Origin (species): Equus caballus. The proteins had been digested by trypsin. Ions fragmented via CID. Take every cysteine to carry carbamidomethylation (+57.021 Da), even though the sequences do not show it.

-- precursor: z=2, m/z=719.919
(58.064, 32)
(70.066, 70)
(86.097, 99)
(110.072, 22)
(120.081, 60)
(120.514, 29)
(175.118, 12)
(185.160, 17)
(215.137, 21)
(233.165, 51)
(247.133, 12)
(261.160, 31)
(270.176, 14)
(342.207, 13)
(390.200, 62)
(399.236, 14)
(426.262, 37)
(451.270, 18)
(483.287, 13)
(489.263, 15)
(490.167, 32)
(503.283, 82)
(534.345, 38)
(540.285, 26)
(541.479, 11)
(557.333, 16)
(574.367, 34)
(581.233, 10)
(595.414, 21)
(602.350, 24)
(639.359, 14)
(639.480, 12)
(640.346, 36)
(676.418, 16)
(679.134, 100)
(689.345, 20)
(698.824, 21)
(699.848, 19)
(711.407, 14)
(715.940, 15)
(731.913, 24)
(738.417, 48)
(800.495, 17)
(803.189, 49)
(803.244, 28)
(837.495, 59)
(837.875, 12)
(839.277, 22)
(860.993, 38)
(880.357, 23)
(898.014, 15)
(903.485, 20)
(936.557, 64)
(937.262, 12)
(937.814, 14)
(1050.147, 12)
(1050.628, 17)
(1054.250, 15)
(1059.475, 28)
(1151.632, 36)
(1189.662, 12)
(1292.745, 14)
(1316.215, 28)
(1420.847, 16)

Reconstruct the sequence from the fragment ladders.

Charge 2+ and m/z 719.919 put the neutral mass of the precursor at 1437.823 Da.

Beginning at water plus a proton (19.018), read the y ions from the C-terminus:
y1 175.118: +156.100 = R
y(n) 540.285: +365.167 = a gap, left open
y(n) 639.359: +99.074 = V
y(n) 738.417: +99.058 = V
y(n) 837.495: +99.078 = V
y(n) 936.557: +99.062 = V
Subtract the last y ion from the whole peptide (MH+): 502.27 = a gap, left open

From the N-terminus, the b series, with one proton (1.007) as its origin:
b2 261.160: +260.153 = perhaps F + L/I (order unknown)
b3 390.200: +129.040 = E
b4 503.283: +113.083 = L/I
b5 602.350: +99.067 = V
b7 800.495: +198.145 = tentatively V + V
b(n) 1151.632: +351.137 = a gap, left open
MH+ less water exceeds the last b ion by 269.19, corresponding to perhaps L/I + R (order unknown)

Across the two ladders, b 1151.632 to the complement of y 540.285: 252.08 = perhaps D + H (order unknown)
Across the two ladders, b 1151.632 to the complement of y 175.118: 113.09 = L/I

These steps get as far as [260.153 Da]ELVVVV[252.08 Da]LR, leaving the gaps open. I and L are not distinguished.

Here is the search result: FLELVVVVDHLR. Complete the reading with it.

The gap of 260.153 is FL, calculated 260.152.
The gap of 252.08 is DH, calculated 252.086.
Whole peptide: calculated 1437.834 Da, measured 1437.823.

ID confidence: firm
Peak labels:
mz,ion
86.097,Imm-L/I
110.072,Imm-H
120.081,Imm-F
175.118,y1
233.165,a2
261.160,b2
390.200,b3
503.283,b4
540.285,y4
602.350,b5
639.359,y5
711.407,precursor-17^2
738.417,y6
800.495,b7
837.495,y7
936.557,y8
1151.632,b10